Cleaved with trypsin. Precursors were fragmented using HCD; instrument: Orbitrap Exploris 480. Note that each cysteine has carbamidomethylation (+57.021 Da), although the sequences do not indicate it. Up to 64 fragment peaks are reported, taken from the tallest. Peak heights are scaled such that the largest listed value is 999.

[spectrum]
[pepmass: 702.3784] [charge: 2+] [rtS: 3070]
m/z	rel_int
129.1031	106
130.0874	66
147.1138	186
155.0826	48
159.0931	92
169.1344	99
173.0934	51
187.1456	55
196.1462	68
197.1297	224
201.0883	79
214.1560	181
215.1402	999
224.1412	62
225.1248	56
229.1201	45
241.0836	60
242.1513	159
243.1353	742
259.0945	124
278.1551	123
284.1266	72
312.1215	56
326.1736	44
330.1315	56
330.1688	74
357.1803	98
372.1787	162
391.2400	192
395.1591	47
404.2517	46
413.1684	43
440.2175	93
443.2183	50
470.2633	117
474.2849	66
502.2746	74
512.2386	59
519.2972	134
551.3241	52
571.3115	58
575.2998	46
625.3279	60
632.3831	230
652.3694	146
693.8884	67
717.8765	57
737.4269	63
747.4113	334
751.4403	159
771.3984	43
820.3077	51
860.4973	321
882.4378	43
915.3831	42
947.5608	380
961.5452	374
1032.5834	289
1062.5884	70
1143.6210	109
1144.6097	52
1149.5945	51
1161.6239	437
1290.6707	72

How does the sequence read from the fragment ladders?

For precursor m/z 702.3784 and charge 2+: neutral mass 1402.742 Da.

y series read C-terminus first; origin at water plus a proton (19.018):
y1 147.1138: +128.0960 = K
y2 278.1551: +131.0413 = M
y3 391.2400: +113.0849 = L/I
y4 519.2972: +128.0572 = Q
y5 632.3831: +113.0859 = L/I
y6 747.4113: +115.0282 = D
y7 860.4973: +113.0860 = L/I
y8 961.5452: +101.0479 = T
y9 1032.5834: +71.0382 = A
y10 1161.6239: +129.0405 = E
y11 1290.6707: +129.0468 = E
Subtracting the last y ion from MH+: 113.08 = L/I

b ladder as read from the N-terminus, with a proton (1.007) as the base:
b2 243.1353: +242.1280 = a mass that would fit E + L/I, or K + N
b3 372.1787: +129.0434 = E
b4 443.2183: +71.0396 = A

Answer: the peptide is LEEATLDLQLMK, with calculated mass 1402.738 Da. The masses do not tell L from I, so that choice is not read from the ladders.

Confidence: 0.99
Fragment assignments: 129.1031 y1-H2O, 130.0874 y1-NH3, 147.1138 y1, 155.0826 internal AT-H2O, 173.0934 internal AT, 201.0883 internal EA, 214.1560 internal LQ-CO, 215.1402 a2, 225.1248 b2-H2O, 229.1201 internal LD, 241.0836 internal EE-H2O, 242.1513 internal LQ, 243.1353 b2, 259.0945 internal EE, 278.1551 y2, 312.1215 internal EEA-H2O, 330.1315 internal EEA, 330.1688 internal TLD, 357.1803 internal DLQ, 372.1787 b3, 391.2400 y3, 443.2183 b4, 470.2633 internal LDLQ, 502.2746 y4-NH3, 519.2972 y4, 632.3831 y5, 747.4113 y6, 860.4973 y7, 961.5452 y8, 1032.5834 y9, 1143.6210 y10-H2O, 1144.6097 y10-NH3, 1161.6239 y10, 1290.6707 y11